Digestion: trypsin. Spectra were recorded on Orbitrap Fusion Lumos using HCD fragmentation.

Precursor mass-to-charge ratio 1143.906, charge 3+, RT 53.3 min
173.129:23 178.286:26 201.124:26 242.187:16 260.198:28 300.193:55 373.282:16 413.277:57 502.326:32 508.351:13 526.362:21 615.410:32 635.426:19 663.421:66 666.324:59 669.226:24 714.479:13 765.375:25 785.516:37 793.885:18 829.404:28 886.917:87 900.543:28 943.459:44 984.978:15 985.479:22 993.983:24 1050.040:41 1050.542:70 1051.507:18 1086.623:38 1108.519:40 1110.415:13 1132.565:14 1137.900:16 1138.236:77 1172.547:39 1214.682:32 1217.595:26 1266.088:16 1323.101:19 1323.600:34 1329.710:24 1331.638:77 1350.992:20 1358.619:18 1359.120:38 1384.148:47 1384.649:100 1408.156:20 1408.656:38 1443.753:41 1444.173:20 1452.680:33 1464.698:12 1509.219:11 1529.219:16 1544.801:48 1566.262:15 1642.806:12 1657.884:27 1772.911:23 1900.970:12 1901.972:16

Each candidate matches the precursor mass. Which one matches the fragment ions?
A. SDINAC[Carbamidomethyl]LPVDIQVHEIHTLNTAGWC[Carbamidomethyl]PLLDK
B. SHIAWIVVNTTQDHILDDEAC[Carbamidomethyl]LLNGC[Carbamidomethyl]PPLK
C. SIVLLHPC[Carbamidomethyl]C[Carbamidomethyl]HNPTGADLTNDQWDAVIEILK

Selected: C, SIVLLHPC[Carbamidomethyl]C[Carbamidomethyl]HNPTGADLTNDQWDAVIEILK.

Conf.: 99%
Ions assigned: y24^2+ isotope 1384.65, b16^2+ 886.92, precursor-NH3^3+ 1138.24, b11 1331.64, y19^2+ isotope 1050.54, b6 663.42, b11^2+ 666.32, b4 413.28, b3 300.19, y13 1544.80, y24^2+ 1384.15, b17^2+ 943.46, y19^2+ 1050.04, y12 1443.75, b20^2+ 1108.52, b21^2+ 1172.55, b25^2+ isotope 1408.66, b24^2+ isotope 1359.12, y9 1086.62, y7 785.52, b23^2+ isotope 1323.60, y25^2+ 1452.68, y5 615.41, y10 1214.68, y4 502.33, y2 260.20, b15^2+ 829.40, y8 900.54, y14 1657.88, b10 1217.60, b2 201.12, b13^2+ 765.38, int(PC[Carbamidomethyl]C[Carbamidomethyl]HN) 669.23, b18^2+ 993.98, y11 1329.71, a2 173.13, y15 1772.91, b18-NH3^2+ 985.48, b5 526.36, b25^2+ 1408.16, y25-NH3^2+ 1444.17, a6 635.43, b23^2+ 1323.10, b24^2+ 1358.62, b14^2+ 793.89, precursor-H2O^3+ 1137.90, y3 373.28, y17 isotope 1901.97, b27^2+ 1529.22, y2-H2O 242.19, b18-H2O^2+ 984.98, b5-H2O 508.35, y6 714.48, b26^2+ 1464.70, y17 1900.97, y26^2+ 1509.22